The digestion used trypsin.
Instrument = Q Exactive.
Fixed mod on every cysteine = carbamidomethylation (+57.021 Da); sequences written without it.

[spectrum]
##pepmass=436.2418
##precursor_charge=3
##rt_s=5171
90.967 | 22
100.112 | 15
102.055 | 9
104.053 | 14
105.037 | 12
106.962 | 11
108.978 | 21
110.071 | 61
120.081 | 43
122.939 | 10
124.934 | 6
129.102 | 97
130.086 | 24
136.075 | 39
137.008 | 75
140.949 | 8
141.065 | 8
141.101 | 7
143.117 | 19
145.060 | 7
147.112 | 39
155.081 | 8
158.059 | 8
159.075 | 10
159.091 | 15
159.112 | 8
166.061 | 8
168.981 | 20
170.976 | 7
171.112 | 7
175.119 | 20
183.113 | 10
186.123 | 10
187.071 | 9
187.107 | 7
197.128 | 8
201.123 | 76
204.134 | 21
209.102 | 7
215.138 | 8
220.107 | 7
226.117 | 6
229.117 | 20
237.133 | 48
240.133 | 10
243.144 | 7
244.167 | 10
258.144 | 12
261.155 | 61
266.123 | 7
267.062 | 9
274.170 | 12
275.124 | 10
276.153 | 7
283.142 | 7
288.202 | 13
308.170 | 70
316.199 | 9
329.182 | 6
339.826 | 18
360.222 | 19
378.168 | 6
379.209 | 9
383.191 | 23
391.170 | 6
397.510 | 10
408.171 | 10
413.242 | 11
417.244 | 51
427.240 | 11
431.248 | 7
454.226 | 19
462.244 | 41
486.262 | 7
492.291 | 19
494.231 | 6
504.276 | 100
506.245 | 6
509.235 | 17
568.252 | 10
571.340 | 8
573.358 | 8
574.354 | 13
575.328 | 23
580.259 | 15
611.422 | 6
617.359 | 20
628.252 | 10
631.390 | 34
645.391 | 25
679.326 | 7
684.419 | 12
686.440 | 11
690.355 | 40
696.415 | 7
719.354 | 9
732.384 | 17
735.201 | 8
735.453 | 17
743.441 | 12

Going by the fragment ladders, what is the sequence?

The 3+ precursor ion, m/z 436.2418, has neutral mass 1305.704 Da.

Reading from the C-terminal end, the y series starts at water plus a proton (19.018):
y1 147.112: +128.094 = K
y2 204.134: +57.022 = G
y3 261.155: +57.021 = G
y4 360.222: +99.067 = V
y5 417.244: +57.022 = G
y6 504.276: +87.032 = S
y7 617.359: +113.083 = L/I
y8 732.384: +115.025 = D
Going from the last y ion to the whole peptide (MH+): 574.33 = an unread stretch

We read the b series from the N-terminus, starting from a proton (1.007):
b2 237.133: +236.126 = a gap that could be H + V
b3 308.170: +71.037 = A
b5 462.244: +154.074 = a gap that could be G + P
b6 575.328: +113.084 = L/I
b7 690.355: +115.027 = D

Partial sequence: [236.126]A[154.074]LDLSGVGGK. Any L could be I.

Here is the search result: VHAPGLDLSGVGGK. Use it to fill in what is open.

236.126 = VH (calculated 236.127)
154.074 = PG (calculated 154.074)
The whole peptide comes to 1305.704 Da, against 1305.704 measured.

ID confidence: secure
Peak identities:
  504.276 y6
  129.102 y1-H2O
  308.170 b3
  261.155 y3
  110.071 imm H
  417.244 y5
  237.133 b2
  462.244 b5
  690.355 b7
  147.112 y1
  130.086 y1-NH3
  575.328 b6
  383.191 int. PGLD
  204.134 y2
  617.359 y7
  360.222 y4
  732.384 y8
  258.144 int. LSG
  186.123 y2-H2O
  240.133 int. LSG-H2O
  187.107 y2-NH3
  243.144 y3-H2O
  486.262 y6-H2O
  226.117 int. APG